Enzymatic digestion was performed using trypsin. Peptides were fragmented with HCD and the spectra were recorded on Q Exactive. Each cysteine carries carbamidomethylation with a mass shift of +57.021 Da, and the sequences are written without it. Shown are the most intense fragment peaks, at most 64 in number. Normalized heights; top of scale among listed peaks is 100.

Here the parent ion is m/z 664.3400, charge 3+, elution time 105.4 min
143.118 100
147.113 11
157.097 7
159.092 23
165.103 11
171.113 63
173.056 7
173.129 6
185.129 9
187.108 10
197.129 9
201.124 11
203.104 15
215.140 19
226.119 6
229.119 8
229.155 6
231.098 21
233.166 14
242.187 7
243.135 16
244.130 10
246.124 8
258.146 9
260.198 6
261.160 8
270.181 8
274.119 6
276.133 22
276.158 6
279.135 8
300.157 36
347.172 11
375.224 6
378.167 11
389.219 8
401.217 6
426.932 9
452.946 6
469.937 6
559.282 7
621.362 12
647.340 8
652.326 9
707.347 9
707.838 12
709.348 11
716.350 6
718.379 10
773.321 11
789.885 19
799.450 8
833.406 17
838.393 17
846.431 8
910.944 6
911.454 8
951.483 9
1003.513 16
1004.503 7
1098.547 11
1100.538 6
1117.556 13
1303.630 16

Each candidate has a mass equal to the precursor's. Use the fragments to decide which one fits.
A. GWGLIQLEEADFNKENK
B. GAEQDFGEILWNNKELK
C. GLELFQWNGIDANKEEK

Selected: C, GLELFQWNGIDANKEEK. The number of matched b and y ions is 2 for A, 2 for B and 17 for C.

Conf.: 99%
Fragment matches:
147.11 y(1)+
276.16 y(2)+
203.10 y(3)++
647.34 y(5)+
718.38 y(6)+
833.41 y(7)+
1003.51 y(9)+
1117.56 y(10)+
559.28 y(10)++
1303.63 y(11)+
652.33 y(11)++
716.35 y(12)++
789.89 y(13)++
846.43 y(14)++
910.94 y(15)++
171.11 b(2)+
300.16 b(3)+
258.15 y(2)-H2O+
1100.54 y(10)-NH3+
707.35 y(12)-H2O++
707.84 y(12)-NH3++
143.12 a(2)+
201.12 internal ID-CO
215.14 internal LE-CO
229.12 internal ID
233.17 internal LF-CO
243.14 internal LE
261.16 internal LF
389.22 internal LFQ
159.09 Imm-W